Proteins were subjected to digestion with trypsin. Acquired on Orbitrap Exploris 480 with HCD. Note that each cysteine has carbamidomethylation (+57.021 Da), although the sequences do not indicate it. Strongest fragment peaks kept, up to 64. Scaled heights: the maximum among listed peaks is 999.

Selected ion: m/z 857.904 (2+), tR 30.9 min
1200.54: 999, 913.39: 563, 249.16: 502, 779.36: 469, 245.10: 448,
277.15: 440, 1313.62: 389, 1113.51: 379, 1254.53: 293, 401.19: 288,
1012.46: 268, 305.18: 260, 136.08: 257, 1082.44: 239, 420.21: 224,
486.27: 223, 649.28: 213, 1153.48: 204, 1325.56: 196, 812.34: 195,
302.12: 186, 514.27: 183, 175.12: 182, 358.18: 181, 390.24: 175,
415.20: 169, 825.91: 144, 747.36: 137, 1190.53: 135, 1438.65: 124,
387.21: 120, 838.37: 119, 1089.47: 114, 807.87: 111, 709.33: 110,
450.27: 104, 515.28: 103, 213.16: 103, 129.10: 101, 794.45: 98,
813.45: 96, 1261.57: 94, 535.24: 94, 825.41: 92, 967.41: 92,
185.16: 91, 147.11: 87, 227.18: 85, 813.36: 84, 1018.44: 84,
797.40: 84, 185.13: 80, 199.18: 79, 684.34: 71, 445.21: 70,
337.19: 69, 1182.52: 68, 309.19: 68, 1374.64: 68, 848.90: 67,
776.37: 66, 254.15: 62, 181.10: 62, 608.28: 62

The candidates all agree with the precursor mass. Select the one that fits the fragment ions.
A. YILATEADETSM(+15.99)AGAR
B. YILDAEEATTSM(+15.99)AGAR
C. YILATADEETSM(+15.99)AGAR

Answer: C
For the b and y ions, the match counts are 11 for A, 8 for B and 13 for C.

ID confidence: 99%
Annotated peaks:
- a2, 249.16
- b2, 277.15
- y12, 1254.53
- imm. Y, 136.08
- y10, 1082.44
- y11, 1153.48
- y13, 1325.56
- y1, 175.12
- b3, 390.24
- prec-CH4SO^2+, 825.91
- y12-CH4SO, 1190.53
- y14, 1438.65
- y8, 838.37
- y11-CH4SO, 1089.47
- y7, 709.33
- y13-CH4SO, 1261.57
- y9, 967.41
- y10-CH4SO, 1018.44
- y14-CH4SO, 1374.64
- prec-H2O^2+, 848.90
- y15^2+, 776.37
- y6, 608.28